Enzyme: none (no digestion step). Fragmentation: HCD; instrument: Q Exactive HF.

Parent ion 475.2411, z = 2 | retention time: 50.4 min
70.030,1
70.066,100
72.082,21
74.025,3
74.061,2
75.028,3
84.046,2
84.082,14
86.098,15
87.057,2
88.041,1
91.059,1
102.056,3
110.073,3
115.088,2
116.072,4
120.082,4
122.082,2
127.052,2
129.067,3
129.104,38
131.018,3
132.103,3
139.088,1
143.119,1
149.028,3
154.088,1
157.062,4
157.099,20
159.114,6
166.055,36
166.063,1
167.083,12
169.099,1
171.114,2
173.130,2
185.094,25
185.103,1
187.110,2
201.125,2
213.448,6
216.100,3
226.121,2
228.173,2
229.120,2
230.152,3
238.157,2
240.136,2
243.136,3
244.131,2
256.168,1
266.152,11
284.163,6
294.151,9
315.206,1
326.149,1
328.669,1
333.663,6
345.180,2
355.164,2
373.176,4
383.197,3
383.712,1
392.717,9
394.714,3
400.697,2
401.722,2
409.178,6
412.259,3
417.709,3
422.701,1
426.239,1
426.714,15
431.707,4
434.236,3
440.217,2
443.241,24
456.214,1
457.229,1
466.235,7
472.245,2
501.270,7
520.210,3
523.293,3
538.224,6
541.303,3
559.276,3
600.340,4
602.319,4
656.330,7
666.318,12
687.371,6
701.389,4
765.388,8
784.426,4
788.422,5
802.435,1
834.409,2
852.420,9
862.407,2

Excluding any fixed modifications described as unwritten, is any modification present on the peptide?
Yes - oxidation on M8.

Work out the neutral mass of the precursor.
948.468 Da, from (m/z − 1.00728) × 2.

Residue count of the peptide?
Residue count: 8.

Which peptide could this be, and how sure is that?
PSVKEDKM(+15.99) 0.99

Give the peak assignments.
{"70.07": "P immonium", "72.08": "V immonium", "84.05": "E-H2O immonium", "84.08": "K-NH3 immonium", "88.04": "D immonium", "102.06": "E immonium", "157.10": "a2", "159.11": "SV-CO internal", "166.06": "y1", "167.08": "b2-H2O", "169.10": "SV-H2O internal", "185.09": "b2", "187.11": "SV internal", "228.17": "VK internal", "230.15": "y2-CH4SO", "244.13": "DK internal", "256.17": "a3", "266.15": "b3-H2O", "284.16": "b3", "294.15": "y2", "315.21": "SVK internal", "328.67": "b6^2", "333.66": "y5^2", "345.18": "y3-CH4SO", "355.16": "KED-H2O internal", "373.18": "KED internal", "383.20": "y6^2", "383.71": "b7-H2O^2", "392.72": "b7^2", "394.71": "y7-CH4SO^2", "409.18": "y3", "412.26": "b4", "417.71": "y7-H2O^2", "426.71": "y7^2", "443.24": "precursor-CH4SO^2", "466.24": "precursor-H2O^2", "472.25": "VKED internal", "501.27": "KEDK internal", "520.21": "y4-H2O", "523.29": "b5-H2O", "538.22": "y4", "541.30": "b5", "602.32": "y5-CH4SO", "656.33": "b6", "666.32": "y5", "701.39": "y6-CH4SO", "765.39": "y6", "784.43": "b7", "788.42": "y7-CH4SO", "834.41": "y7-H2O", "852.42": "y7"}

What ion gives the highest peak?
The peak at m/z 70.066 is P immonium: the immonium ion of proline.

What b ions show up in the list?
b2, b3, b4, b5, b6 and b7.

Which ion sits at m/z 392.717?
Ion: b7^2. m/z: 392.717. Corresponds to the first 7 residues (PSVKEDK), charge 2+.